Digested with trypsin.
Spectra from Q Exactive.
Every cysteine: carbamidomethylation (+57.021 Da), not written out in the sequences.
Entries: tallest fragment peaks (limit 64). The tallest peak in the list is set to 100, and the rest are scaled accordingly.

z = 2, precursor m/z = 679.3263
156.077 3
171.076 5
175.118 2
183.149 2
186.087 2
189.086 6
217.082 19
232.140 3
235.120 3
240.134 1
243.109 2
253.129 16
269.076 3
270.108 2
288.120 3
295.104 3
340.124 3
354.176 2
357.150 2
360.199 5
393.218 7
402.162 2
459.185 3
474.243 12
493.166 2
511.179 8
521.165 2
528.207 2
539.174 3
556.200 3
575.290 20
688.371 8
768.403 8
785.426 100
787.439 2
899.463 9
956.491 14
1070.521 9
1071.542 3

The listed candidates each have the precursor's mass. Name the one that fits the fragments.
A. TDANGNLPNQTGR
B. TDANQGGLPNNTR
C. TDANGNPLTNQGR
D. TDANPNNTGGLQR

C fits best.

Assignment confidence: very high, 99%
Identified fragments:
785.426  y7
575.290  y5
217.082  b2
956.491  y9
474.243  y4
899.463  y8
1070.521  y10
768.403  y7-NH3
688.371  y6
393.218  y7++
189.086  a2
360.199  y3
232.140  y2
556.200  b6-NH3
288.120  b3
459.185  b5
243.109  int NQ
270.108  b3-H2O
186.087  int AN
402.162  b4
175.118  y1
357.150  int ANGN